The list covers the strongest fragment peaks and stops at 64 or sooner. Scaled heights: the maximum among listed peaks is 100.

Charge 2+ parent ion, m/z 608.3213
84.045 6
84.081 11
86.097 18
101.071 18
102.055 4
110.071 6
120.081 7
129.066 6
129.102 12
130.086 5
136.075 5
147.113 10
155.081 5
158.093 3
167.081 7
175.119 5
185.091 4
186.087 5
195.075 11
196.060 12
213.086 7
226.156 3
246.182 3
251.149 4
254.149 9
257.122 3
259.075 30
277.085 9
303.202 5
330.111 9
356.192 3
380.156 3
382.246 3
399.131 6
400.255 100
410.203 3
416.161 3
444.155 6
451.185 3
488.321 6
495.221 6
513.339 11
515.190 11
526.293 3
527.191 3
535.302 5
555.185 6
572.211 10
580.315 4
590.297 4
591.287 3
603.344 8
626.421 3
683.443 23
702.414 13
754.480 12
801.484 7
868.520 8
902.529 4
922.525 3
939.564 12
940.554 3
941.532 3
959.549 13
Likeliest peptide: EM(ox)ANAGLIPGVK
Est. probability: 0.99
PTMs: oxidation on M2
Formula: C52H90N14O17S
Precursor mass error: -4.0 ppm
Share of listed intensity explained: 63%
Source protein: Small ribosomal subunit protein uS14 (rpsN, A0A1H4NAN1)
Position in protein: 74-85
Order not shown by the fragments: E1-M2
Peaks accounted for: 400.26 [y4]; 259.08 [b2-H2O]; 683.44 [y7]; 86.10 [imm(L/I)]; 754.48 [y8]; 129.10 [y1-H2O]; 939.56 [y10]; 515.19 [b5-H2O]; 513.34 [y5]; 84.08 [imm(K-NH3)]; 147.11 [y1]; 572.21 [b6-H2O]; 254.15 [internal-PGV]; 277.09 [b2]; 330.11 [b3-H2O]; 868.52 [y9]; 213.09 [b2-CH4SO]; 84.05 [imm(E-H2O)]; 444.16 [b4-H2O]; 186.09 [internal-AN]; 155.08 [internal-PG]; 303.20 [y3]; 130.09 [y1-NH3]; 102.06 [a1]; 382.25 [y4-H2O]; 626.42 [y6]; 356.19 [internal-NAGL]; 246.18 [y2]; 158.09 [internal-AN-CO]
Probable second peptide in the scan: GAQGTVVDLTVR, charge 2, m/z 608.34; its peaks: 129.07 [b2]; 175.12 [y1]; 257.12 [b3]; 488.32 [y4]; 603.34 [y5]; 702.41 [y6]; 801.48 [y7]; 902.53 [y8]; 959.55 [y9]

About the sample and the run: This one is from Maribacter sp. MAR_2009_72. Experimental condition: strain: MAR_2009_72 (DSM 29384); material: cells; medium: HaHa_100V with 0.3 g/L casamino acids; treatment: galactose; dose: 2 g/L; time: harvest at OD600 0.25. Proteins were subjected to digestion with trypsin. Precursors were fragmented using HCD; instrument: Q Exactive HF.